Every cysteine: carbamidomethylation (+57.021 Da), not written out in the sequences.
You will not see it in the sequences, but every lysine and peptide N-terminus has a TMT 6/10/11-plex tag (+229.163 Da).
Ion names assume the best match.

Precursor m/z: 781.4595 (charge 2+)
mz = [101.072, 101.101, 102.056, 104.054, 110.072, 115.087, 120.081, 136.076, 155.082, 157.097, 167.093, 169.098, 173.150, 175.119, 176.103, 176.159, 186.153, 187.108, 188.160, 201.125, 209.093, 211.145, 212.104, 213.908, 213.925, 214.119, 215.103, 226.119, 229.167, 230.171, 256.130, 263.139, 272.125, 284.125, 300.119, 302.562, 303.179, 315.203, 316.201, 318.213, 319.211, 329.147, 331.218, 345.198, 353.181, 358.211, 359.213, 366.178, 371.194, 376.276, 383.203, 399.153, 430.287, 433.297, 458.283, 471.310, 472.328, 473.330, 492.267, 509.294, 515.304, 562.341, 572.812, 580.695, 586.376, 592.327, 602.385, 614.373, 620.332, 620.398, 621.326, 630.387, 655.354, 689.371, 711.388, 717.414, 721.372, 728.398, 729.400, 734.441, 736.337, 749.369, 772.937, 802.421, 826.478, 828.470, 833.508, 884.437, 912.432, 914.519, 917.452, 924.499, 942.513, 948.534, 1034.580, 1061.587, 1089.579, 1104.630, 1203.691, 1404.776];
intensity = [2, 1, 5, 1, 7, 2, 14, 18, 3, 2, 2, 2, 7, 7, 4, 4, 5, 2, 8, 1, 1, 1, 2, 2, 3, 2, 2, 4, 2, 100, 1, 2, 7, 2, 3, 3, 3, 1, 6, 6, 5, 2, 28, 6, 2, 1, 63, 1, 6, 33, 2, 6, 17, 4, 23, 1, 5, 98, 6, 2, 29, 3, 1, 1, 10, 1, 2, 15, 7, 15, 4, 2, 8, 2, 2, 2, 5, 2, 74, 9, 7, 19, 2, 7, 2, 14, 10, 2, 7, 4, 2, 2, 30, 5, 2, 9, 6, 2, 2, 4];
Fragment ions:
230.171,tag ion
473.330,y2
729.400,b5
359.213,b1
376.276,y1
942.513,b7
515.304,b3
331.218,a1
458.283,b2
430.287,a2
614.373,b4
620.398,y3
828.470,b6
120.081,imm(F)
586.376,a4
833.508,y5
1061.587,a8
734.441,y4
272.125,internal GVD
371.194,internal VGVD
1089.579,b8
948.534,y6
102.056,imm(E)
914.519,a7
329.147,internal DVN
215.103,internal VD
1104.630,y8
187.108,internal VD-28
157.097,internal VG
717.414,y4-17
214.119,internal VN
772.937,parent-17^2
711.388,b5-18
1203.691,y9
602.385,y3-18
924.499,b7-18
What it could be:
1. EVGVDVNFPK | 0.99
PTMs: only the fixed ones
Explained intensity: 73%
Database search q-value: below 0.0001
Taxon: Mus musculus
Probably co-isolated: DFQEYVEPGEDFPASPQR [z=3] - y1 175.119, y2 303.179, b2 492.267, y6 655.354, b4 749.369, y7 802.421, b5 912.432, y8 917.452

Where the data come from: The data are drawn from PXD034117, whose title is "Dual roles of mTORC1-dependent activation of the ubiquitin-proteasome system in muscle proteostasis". The sample was sourced from Mus musculus. Gastrocnemius or tibialis anterior lysed in SDC, trypsin digested, TMT 10-plex labeled, high-pH fractionated into 12 fractions; nanoLC (EASY-nLC 1000, C18, 90 min gradient) on Q Exactive HF, HCD. Recorded for this sample: material: skeletal muscle. Digestion protease: trypsin. For these measurements the instrument was Q Exactive HF.